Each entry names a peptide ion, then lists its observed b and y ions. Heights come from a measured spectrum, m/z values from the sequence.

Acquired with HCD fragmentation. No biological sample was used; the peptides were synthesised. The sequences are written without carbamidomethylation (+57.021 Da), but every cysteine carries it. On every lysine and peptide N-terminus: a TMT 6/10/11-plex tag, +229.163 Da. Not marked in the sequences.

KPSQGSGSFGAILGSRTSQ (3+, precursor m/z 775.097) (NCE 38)
(147.076, 18) <y1>;
(234.108, 9) <y2>;
(294.218, 33) <b1(2+)>;
(335.156, 4) <y3>;
(386.260, 16) <b3(2+)>;
(450.289, 24) <b4(2+)>;
(478.800, 24) <b5(2+)>;
(491.257, 4) <y4>;
(522.316, 24) <b6(2+)>;
(550.827, 40) <b7(2+)>;
(578.289, 7) <y5>;
(587.428, 53) <b1>;
(594.343, 69) <b8(2+)>;
(635.311, 53) <y6>;
(667.877, 31) <b9(2+)>;
(696.388, 96) <b10(2+)>;
(731.906, 100) <b11(2+)>;
(748.395, 62) <y7>;
(771.513, 2) <b3>;
(788.448, 36) <b12(2+)>;
(844.990, 7) <b13(2+)>;
(861.479, 31) <y8>;
(868.932, 2) <y18(2+)>;
(873.501, 7) <b14(2+)>;
(899.571, 4) <b4>;
(917.017, 4) <b15(2+)>;
(932.516, 16) <y9>;
(956.593, 4) <b5>;
(989.537, 42) <y10>;
(1100.646, 2) <b7>;
(1136.606, 18) <y11>;
(1187.678, 2) <b8>;
(1223.638, 9) <y12>;
(1280.659, 11) <y13>;
(1367.691, 4) <y14>;
(1391.768, 2) <b10>;
(1424.713, 11) <y15>;
(1639.803, 2) <y17>;
(1736.856, 9) <y18>

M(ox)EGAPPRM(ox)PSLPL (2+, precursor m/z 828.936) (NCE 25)
(229.155, 44) <y2>;
(377.206, 11) <b1>;
(506.248, 22) <b2>;
(566.278, 11) <b8(2+)>;
(634.307, 44) <b4>;
(714.862, 100) <b11(2+)>;
(1023.566, 44) <y9>;
(1151.624, 22) <y11>;
(1428.718, 11) <b11>

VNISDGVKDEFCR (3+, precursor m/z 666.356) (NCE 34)
(175.119, 12) <y1>;
(329.239, 12) <b1>;
(335.150, 2) <y2>;
(443.282, 11) <b2>;
(482.218, 10) <y3>;
(542.276, 4) <y6(2+)>;
(556.366, 8) <b3>;
(611.261, 29) <y4>;
(620.321, 100) <y8(2+)>;
(636.390, 9) <b8(2+)>;
(643.398, 3) <b4>;
(677.835, 4) <y9(2+)>;
(693.903, 42) <b9(2+)>;
(721.351, 7) <y10(2+)>;
(726.288, 3) <y5>;
(758.425, 64) <b5>;
(777.893, 3) <y11(2+)>;
(815.446, 5) <b6>;
(831.959, 10) <b11(2+)>;
(834.914, 21) <y12(2+)>;
(911.974, 14) <b12(2+)>;
(914.514, 3) <b7>;
(1239.635, 2) <y8>;
(1441.694, 2) <y10>

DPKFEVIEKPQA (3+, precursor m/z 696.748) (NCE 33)
(218.114, 5) <y2>;
(315.166, 43) <y3>;
(345.197, 100) <b1>;
(400.258, 7) <b3(2+)>;
(442.250, 2) <b2>;
(473.792, 11) <b4(2+)>;
(538.313, 64) <b5(2+)>;
(587.847, 29) <b6(2+)>;
(644.389, 20) <b7(2+)>;
(645.369, 2) <y9(2+)>;
(672.424, 21) <y4>;
(708.911, 23) <b8(2+)>;
(799.508, 2) <b3>;
(801.467, 16) <y5>;
(872.524, 73) <y11(2+)>;
(887.540, 11) <b9(2+)>;
(914.551, 14) <y6>;
(1013.619, 7) <y7>;
(1142.662, 4) <y8>;
(1174.687, 4) <b6>;
(1287.771, 2) <b7>;
(1416.814, 4) <b8>

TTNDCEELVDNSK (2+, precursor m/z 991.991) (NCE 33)
(331.218, 26) <b1>;
(376.276, 27) <y1>;
(432.266, 15) <b2>;
(463.308, 23) <y2>;
(546.308, 10) <b3>;
(577.351, 100) <y3>;
(661.335, 74) <b4>;
(692.378, 43) <y4>;
(791.446, 25) <y5>;
(821.366, 10) <b5>;
(904.530, 20) <y6>;
(950.409, 21) <b6>;
(1033.573, 14) <y7>;
(1079.451, 28) <b7>;
(1162.615, 6) <y8>;
(1192.535, 22) <b8>;
(1291.604, 16) <b9>;
(1322.646, 30) <y9>;
(1406.631, 30) <b10>;
(1437.673, 4) <y10>;
(1652.764, 5) <y12>

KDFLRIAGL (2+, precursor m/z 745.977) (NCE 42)
(132.102, 9) <y1>;
(189.123, 12) <y2>;
(260.160, 6) <y3>;
(481.807, 22) <b4(2+)>;
(529.346, 20) <y5>;
(559.858, 46) <b5(2+)>;
(587.428, 19) <b1>;
(616.400, 9) <b6(2+)>;
(642.430, 7) <y6>;
(651.919, 7) <b7(2+)>;
(680.429, 10) <b8(2+)>;
(702.455, 64) <b2>;
(789.498, 100) <y7>;
(849.523, 10) <b3>;
(904.525, 14) <y8>;
(962.608, 11) <b4>

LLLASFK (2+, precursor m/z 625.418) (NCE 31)
(343.254, 91) <b1>;
(376.276, 41) <y1>;
(456.338, 85) <b2>;
(523.344, 35) <y2>;
(569.422, 81) <b3>;
(610.376, 81) <y3>;
(640.460, 62) <b4>;
(681.413, 100) <y4>;
(727.492, 30) <b5>;
(794.497, 79) <y5>;
(874.560, 16) <b6>;
(907.581, 92) <y6>

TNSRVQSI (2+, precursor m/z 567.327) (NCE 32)
(132.102, 10) <y1>;
(219.134, 25) <y2>;
(344.701, 15) <b4(2+)>;
(347.193, 10) <y3>;
(394.235, 15) <b5(2+)>;
(458.264, 100) <b6(2+)>;
(501.780, 47) <b7(2+)>;
(688.394, 8) <b4>;
(787.462, 18) <b5>;
(915.521, 22) <b6>;
(1002.553, 4) <b7>

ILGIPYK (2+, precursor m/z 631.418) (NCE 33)
(343.254, 36) <b1>;
(376.276, 14) <y1>;
(456.338, 19) <b2>;
(513.360, 34) <b3>;
(539.339, 3) <y2>;
(626.444, 52) <b4>;
(636.392, 100) <y3>;
(749.476, 4) <y4>;
(806.497, 14) <y5>;
(886.560, 2) <b6>;
(919.581, 16) <y6>

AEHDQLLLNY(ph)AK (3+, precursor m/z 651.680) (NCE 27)
(341.672, 3) <b4(2+)>;
(376.276, 15) <y1>;
(402.696, 13) <y4(2+)>;
(405.701, 46) <b5(2+)>;
(447.313, 22) <y2>;
(459.238, 31) <y5(2+)>;
(462.243, 100) <b6(2+)>;
(515.780, 10) <y6(2+)>;
(518.785, 70) <b7(2+)>;
(567.309, 3) <b3>;
(572.322, 2) <y7(2+)>;
(575.327, 26) <b8(2+)>;
(632.348, 18) <b9(2+)>;
(636.352, 1) <y8(2+)>;
(682.336, 5) <b4>;
(690.343, 18) <y3>;
(753.863, 17) <b10(2+)>;
(789.382, 3) <b11(2+)>;
(804.385, 45) <y4>;
(810.394, 4) <b5>;
(917.469, 30) <y5>;
(923.478, 9) <b6>;
(1030.554, 8) <y6>;
(1036.562, 11) <b7>;
(1143.638, 2) <y7>;
(1149.646, 3) <b8>

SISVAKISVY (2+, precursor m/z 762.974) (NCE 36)
(182.081, 1) <y1>;
(281.150, 2) <y2>;
(317.202, 38) <b1>;
(430.286, 25) <b2>;
(517.318, 32) <b3>;
(522.845, 81) <b6(2+)>;
(579.387, 52) <b7(2+)>;
(616.387, 30) <b4>;
(622.903, 100) <b8(2+)>;
(672.437, 37) <b9(2+)>;
(687.424, 28) <b5>;
(838.524, 14) <y5>;
(909.561, 18) <y6>;
(1008.629, 7) <y7>;
(1044.682, 3) <b6>;
(1095.661, 17) <y8>;
(1157.766, 2) <b7>;
(1208.745, 8) <y9>

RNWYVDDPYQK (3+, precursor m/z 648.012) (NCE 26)
(376.276, 7) <y1>;
(382.729, 6) <y4(2+)>;
(425.232, 2) <b4(2+)>;
(474.766, 3) <b5(2+)>;
(504.334, 7) <y2>;
(532.280, 26) <b6(2+)>;
(589.793, 100) <b7(2+)>;
(638.320, 4) <b8(2+)>;
(667.398, 4) <y3>;
(719.851, 3) <b9(2+)>;
(764.450, 45) <y4>;
(783.881, 1) <b10(2+)>;
(879.477, 8) <y5>;
(994.504, 2) <y6>;
(1063.552, 1) <b6>;
(1178.579, 4) <b7>

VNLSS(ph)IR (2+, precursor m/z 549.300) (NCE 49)
(175.119, 100) <y1>;
(288.203, 23) <y2>;
(329.239, 45) <b1>;
(443.282, 98) <b2>;
(556.366, 22) <b3>;
(643.398, 3) <b4>

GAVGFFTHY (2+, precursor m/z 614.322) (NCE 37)
(182.081, 1) <y1>;
(287.192, 6) <b1>;
(319.140, 52) <y2>;
(358.229, 24) <b2>;
(420.188, 8) <y3>;
(457.297, 26) <b3>;
(514.319, 65) <b4>;
(523.785, 3) <b8(2+)>;
(567.256, 2) <y4>;
(661.387, 100) <b5>;
(771.346, 1) <y6>;
(808.456, 55) <b6>;
(909.503, 32) <b7>